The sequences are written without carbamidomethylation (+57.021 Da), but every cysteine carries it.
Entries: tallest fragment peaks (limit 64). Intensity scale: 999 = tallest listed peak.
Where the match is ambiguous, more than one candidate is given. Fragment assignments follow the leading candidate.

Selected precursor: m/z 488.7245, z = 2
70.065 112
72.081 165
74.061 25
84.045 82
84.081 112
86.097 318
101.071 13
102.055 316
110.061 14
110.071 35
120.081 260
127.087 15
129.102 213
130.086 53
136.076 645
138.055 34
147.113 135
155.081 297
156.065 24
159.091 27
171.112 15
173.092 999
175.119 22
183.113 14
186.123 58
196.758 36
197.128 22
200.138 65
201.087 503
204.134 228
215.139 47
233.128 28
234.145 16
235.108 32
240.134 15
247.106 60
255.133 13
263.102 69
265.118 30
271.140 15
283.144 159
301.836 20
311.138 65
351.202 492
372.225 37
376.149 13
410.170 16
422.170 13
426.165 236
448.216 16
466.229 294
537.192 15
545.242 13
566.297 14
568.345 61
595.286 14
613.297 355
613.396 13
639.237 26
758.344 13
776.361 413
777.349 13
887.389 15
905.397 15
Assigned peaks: y1 = 147.113 | y2 = 204.134 | y3 = 351.202 | y4 = 466.229 | y5 = 613.297 | y6 = 776.361 | y7 = 905.397 | b2 = 201.087 | y1-H2O = 129.102 | y1-NH3 = 130.086 | y2-H2O = 186.123 | y4-H2O = 448.216 | y5-H2O = 595.286 | y6-H2O = 758.344 | y7-H2O = 887.389 | a2 = 173.092 | internal FD-CO = 235.108 | internal FD = 263.102 | internal YF-CO = 283.144 | internal YF = 311.138 | internal FDF = 410.170 | internal YFD = 426.165 | E-H2O immonium = 84.045 | K-NH3 immonium = 84.081 | E immonium = 102.055 | F immonium = 120.081 | Y immonium = 136.076
Possible sequences: {"AEYFDFGK": 0.99}
Mods: none
Molecular formula: C47H61N9O14
Theoretical neutral mass: 975.4338 Da
Matched intensity: 77%
Protein: Gfd2/YDR514C-like C-terminal domain-containing protein (SMACR_00163, A0A8S8ZIT2)
Protein positions: 326-333
Species: Sordaria macrospora
Observed mass: 975.434 Da

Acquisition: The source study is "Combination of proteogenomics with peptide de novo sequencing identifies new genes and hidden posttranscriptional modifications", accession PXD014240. The biological source of the sample is Sordaria macrospora. Sample details: strain: R19027 (wild type); genotype: wild type; genome: PRJNA391581; material: mycelium; time: 7 days; medium: BMM liquid medium; method: trypsin digestion, pH 8. Digestion protease: trypsin.